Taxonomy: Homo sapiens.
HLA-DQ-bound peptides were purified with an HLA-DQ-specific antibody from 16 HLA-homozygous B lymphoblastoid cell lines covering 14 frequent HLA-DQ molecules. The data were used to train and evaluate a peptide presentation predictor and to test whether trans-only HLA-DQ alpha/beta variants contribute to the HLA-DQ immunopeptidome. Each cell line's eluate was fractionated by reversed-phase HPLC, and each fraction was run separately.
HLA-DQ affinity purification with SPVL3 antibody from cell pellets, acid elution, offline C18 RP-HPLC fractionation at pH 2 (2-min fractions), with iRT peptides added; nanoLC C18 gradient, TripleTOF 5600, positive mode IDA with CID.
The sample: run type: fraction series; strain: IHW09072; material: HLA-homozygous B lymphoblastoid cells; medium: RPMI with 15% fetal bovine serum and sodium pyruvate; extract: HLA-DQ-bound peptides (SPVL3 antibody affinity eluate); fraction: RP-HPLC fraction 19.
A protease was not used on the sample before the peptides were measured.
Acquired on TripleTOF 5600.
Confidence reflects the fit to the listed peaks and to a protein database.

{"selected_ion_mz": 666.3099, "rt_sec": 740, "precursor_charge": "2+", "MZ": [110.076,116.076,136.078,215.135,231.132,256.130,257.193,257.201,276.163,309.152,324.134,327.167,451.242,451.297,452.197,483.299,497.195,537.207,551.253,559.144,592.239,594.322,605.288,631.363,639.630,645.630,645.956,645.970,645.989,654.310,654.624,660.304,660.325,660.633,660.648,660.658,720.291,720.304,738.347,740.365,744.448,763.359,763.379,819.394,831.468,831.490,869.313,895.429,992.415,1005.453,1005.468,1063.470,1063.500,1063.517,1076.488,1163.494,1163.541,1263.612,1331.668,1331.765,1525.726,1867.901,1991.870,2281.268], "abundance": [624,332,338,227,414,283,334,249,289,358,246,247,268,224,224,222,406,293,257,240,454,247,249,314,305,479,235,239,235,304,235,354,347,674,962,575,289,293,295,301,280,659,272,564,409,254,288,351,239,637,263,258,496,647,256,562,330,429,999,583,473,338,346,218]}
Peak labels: 592.239: y5 | 720.291: y6 | 819.394: y7 | 1005.453: y8 | 1076.488: y9 | 1163.494: y10 | 256.130: b3 | 327.167: b4 | 740.365: b7 | 1063.500: b10 | 309.152: b4-H2O | 594.322: b6-H2O | 605.288: b11-NH3²⁺ | 324.134: int. HAD | 452.197: int. QHAD | 136.078: imm(Y)
Top hit: APSAWVQHADYS, 0.99
Mods: none
Monoisotopic mass: 1330.5942 Da
Precursor error: +8.3 ppm
Cleavages seen: 7 of 11
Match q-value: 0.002
Protein match: Immunoglobulin superfamily member 8 (IGSF8, Q969P0)
Residues: 545-556
Species: Homo sapiens
Stretches of unproven order: A1-P2, H8-D10, Y11-S12